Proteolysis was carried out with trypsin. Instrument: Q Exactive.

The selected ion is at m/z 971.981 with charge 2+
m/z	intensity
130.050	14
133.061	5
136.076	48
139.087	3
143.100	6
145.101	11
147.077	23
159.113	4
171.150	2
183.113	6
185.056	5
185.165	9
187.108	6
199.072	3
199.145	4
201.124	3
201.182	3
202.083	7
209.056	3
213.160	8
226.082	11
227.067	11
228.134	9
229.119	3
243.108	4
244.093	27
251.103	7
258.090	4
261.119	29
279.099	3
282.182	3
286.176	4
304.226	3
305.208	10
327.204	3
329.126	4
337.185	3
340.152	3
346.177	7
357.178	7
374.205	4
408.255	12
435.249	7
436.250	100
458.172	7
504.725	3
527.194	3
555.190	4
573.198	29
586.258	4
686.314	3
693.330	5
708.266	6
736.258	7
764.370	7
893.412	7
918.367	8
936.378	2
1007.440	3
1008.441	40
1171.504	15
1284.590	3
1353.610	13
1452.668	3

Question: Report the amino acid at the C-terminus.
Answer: That is glutamine (Q).

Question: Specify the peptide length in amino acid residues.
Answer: It has 14 residues.

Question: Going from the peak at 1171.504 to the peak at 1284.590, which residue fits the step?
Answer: Here the gap is 113.086, a match for leucine or isoleucine (L/I) with its residue mass of 113.084.

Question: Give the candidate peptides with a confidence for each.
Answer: [iTRAQ8plex]-MPC[Carbamidomethyl]AEDYLSVVLNQ
Assignment confidence: high

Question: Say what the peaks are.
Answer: 130.05 y1-NH3; 136.08 Imm-Y; 147.08 y1; 159.11 int(SV-CO); 171.15 int(VV-CO); 183.11 int(LS-H2O); 185.17 int(VL-CO); 187.11 int(SV); 199.15 int(VV); 201.12 int(LS); 213.16 int(VL); 228.13 int(LN); 243.11 y2-H2O; 244.09 y2-NH3; 251.10 int(DY-CO); 258.09 int(PC[Carbamidomethyl]); 261.12 y2; 279.10 int(DY); 286.18 int(SVV); 327.20 int(VLN); 329.13 int(PC[Carbamidomethyl]A); 357.18 y3-NH3; 374.21 y3; 408.26 a1; 436.25 b1; 458.17 int(PC[Carbamidomethyl]AE); 573.20 int(PC[Carbamidomethyl]AED); 693.33 b3; 736.26 int(PC[Carbamidomethyl]AEDY); 764.37 b4; 893.41 b5; 1008.44 b6; 1171.50 b7; 1284.59 b8; 1353.61 b9-H2O; 1452.67 b10-H2O

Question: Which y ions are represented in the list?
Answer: y1, y2 and y3.

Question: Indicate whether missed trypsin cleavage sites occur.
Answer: Missed cleavages: none.